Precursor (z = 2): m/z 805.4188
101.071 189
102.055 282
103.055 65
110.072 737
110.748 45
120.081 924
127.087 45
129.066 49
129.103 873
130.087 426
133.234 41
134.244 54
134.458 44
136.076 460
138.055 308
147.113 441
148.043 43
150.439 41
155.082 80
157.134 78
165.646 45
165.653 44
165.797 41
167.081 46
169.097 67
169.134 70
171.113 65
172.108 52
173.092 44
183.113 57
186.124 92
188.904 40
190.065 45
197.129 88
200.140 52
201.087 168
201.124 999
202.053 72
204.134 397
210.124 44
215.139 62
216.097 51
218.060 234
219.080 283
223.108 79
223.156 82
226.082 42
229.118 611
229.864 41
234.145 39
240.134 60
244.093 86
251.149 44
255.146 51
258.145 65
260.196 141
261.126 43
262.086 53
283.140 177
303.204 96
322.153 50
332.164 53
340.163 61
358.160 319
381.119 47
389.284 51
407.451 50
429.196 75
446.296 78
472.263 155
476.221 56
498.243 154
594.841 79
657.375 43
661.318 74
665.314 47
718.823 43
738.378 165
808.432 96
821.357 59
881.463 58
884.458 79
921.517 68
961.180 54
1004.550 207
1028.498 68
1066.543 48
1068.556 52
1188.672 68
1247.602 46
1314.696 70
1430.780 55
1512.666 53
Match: DLEALM[Oxidation]LDRSFVGK, secure, 99%
Precursor mass error: +3.0 ppm
Share of listed intensity explained: 48%
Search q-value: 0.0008
From protein: Phosphoglucomutase-1 (Pgm1, Q9D0F9)
Taxon: Mus musculus
Observed mass: 1608.823 Da
Assignments:
mz,ion
102.06,immonium E
120.08,immonium F
129.10,y1-H2O
130.09,y1-NH3
147.11,y1
186.12,y2-H2O
201.12,a2
204.13,y2
229.12,b2
303.20,y3
332.16,int(ALM[Oxidation])
358.16,b3
429.20,b4
808.43,y7
921.52,y8
1004.55,y9-CH4SO
1068.56,y9
1188.67,y11-CH4SO

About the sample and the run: Sampled organism(s): Mus musculus. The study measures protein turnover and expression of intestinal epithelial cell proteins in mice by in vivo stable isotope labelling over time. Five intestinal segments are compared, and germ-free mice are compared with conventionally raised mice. Sample details: fraction: SAX fraction pH 3. Peptides were generated by digestion with trypsin. Fragmentation | HCD.